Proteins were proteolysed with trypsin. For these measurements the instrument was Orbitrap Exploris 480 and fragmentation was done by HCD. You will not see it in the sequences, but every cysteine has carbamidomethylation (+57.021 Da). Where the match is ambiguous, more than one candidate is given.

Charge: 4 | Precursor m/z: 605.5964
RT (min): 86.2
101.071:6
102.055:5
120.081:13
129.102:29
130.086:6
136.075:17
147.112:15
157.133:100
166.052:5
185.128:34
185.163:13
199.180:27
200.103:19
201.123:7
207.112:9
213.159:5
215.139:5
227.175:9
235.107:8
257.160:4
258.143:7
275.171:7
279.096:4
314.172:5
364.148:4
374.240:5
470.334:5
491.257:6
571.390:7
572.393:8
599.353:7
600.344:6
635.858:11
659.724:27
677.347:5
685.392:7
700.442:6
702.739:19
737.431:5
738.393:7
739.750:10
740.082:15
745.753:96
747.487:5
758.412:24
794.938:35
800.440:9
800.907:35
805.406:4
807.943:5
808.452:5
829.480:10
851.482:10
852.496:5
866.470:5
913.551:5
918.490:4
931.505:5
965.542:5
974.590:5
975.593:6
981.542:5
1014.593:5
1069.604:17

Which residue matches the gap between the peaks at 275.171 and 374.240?
They sit 99.069 apart, and that matches valine (V) (residue mass 99.068).

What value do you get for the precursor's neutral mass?
2418.356 Da. Working: subtract the proton mass 1.00728 from the m/z, then multiply by 4.

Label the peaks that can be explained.
147.112: y1
275.171: y2
374.240: y3
829.480: y8
1014.593: y10
600.344: y12^2+
635.858: y13^2+
685.392: y14^2+
659.724: y19^3+
702.739: y20^3+
745.753: y21^3+
185.128: b2
314.172: b3
129.102: y1-18
130.086: y1-17
257.160: y2-18
258.143: y2-17
157.133: a2
185.163: internal IV-28
213.159: internal IV
101.071: imm Q
102.055: imm E

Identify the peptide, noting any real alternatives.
{"AIEEPLRQIVANAGKEGAVVVQK": 0.99}

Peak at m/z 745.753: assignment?
m/z 745.753 is y21^3+: the last 21 residues (EEPLRQIVANAGKEGAVVVQK), charge 3+.